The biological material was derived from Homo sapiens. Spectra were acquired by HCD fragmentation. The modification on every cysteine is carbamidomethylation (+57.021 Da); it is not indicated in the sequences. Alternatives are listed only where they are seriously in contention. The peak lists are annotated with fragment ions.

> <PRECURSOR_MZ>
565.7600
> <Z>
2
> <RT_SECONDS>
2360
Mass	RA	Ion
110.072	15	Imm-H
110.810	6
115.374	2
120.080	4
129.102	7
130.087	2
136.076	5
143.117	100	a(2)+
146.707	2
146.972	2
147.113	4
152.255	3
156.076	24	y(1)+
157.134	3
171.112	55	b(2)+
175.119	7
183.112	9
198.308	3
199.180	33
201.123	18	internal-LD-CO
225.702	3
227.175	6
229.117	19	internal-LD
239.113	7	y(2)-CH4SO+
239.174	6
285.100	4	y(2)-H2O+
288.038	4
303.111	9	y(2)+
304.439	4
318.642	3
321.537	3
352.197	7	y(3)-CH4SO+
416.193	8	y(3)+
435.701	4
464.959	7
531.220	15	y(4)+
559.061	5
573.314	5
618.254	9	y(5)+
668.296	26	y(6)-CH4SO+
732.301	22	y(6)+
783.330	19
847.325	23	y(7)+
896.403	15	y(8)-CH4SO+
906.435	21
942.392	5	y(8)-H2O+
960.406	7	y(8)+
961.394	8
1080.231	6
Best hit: AVLDNSDLM[Oxidation]H
Reliability: 99%
Other contenders: none found
Elemental formula: C46H75N13O18S
Monoisotopic mass: 1129.5074 Da
Matched intensity: 66%
Bonds covered: 8 of 9
Source protein: BTB/POZ domain-containing protein KCTD14 (KCTD14, Q9BQ13)
Measured neutral mass: 1129.505 Da